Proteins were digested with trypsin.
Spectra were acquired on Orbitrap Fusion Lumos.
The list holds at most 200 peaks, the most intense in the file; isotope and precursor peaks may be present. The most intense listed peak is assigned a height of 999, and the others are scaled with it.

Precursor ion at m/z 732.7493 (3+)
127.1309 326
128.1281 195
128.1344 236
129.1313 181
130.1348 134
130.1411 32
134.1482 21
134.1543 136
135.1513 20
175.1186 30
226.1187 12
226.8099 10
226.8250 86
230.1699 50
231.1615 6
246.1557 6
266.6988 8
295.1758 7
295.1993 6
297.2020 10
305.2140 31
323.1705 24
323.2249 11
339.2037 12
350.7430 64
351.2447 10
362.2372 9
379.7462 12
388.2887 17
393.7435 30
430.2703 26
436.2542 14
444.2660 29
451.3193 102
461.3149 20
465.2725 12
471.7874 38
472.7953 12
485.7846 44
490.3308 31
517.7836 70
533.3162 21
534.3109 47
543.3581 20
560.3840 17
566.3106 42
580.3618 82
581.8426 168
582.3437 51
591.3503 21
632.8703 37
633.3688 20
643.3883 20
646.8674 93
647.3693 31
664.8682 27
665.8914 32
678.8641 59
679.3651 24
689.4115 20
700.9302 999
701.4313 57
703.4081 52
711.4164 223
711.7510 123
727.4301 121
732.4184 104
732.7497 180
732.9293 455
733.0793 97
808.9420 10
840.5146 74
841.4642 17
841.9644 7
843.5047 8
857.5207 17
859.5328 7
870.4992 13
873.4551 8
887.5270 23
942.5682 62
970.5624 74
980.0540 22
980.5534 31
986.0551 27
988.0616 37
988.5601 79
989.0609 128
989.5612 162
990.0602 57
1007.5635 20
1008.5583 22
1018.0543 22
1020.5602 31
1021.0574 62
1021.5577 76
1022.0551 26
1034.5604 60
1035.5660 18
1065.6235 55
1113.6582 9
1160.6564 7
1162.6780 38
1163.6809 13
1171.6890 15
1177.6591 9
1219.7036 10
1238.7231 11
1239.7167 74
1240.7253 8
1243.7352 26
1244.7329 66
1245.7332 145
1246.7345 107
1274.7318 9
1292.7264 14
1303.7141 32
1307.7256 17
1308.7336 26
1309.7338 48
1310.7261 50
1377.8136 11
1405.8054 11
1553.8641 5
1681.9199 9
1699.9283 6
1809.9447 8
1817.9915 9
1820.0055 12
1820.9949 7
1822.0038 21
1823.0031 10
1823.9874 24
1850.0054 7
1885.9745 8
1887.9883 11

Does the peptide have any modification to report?
Yes, the peptide is modified: a TMTpro tag on the N-terminus, oxidation on M6 and a TMTpro tag on K13.

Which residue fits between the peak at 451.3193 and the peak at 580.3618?
Delta = 129.0425; match: glutamate (E) (residue mass 129.0426).

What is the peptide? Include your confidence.
[+304.2071]-RVPETM[+15.9949]PPQLFEK[+304.2071]
ID confidence: very high

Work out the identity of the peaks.
127.1309 (tag reporter), 128.1281 (tag reporter), 128.1344 (tag reporter), 129.1313 (tag reporter), 130.1348 (tag reporter), 130.1411 (tag reporter), 134.1482 (tag reporter), 134.1543 (tag reporter), 135.1513 (tag reporter), 231.1615 (b1^2), 305.2140 (whole tag), 323.1705 (int(PPQ)), 339.2037 (int(PQL)), 393.7435 (b4^2), 436.2542 (int(PPQL)), 444.2660 (b5^2), 451.3193 (y1), 461.3149 (b1), 517.7836 (b6^2), 533.3162 (y6^2), 543.3581 (b2-NH3), 560.3840 (b2), 566.3106 (b7^2), 580.3618 (y2), 581.8426 (y7^2), 582.3437 (y7^2 isotope), 678.8641 (b9^2), 679.3651 (b9^2 isotope), 711.4164 (p-CH4SO^3), 711.7510 (p-CH4SO^3 isotope), 727.4301 (y3), 732.7497 (p^3), 733.0793 (p^3 isotope), 808.9420 (b11^2), 840.5146 (y4), 859.5328 (a5), 870.4992 (b5-NH3), 873.4551 (b12^2), 887.5270 (b5), 970.5624 (b6-CH4SO), 1034.5604 (b6), 1035.5660 (b6 isotope), 1065.6235 (y6), 1162.6780 (y7), 1163.6809 (y7 isotope), 1292.7264 (b9-CH4SO), 1405.8054 (b10-CH4SO), 1681.9199 (b12-CH4SO)

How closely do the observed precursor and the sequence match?
Calc. m/z 732.7496, error -0.4 ppm.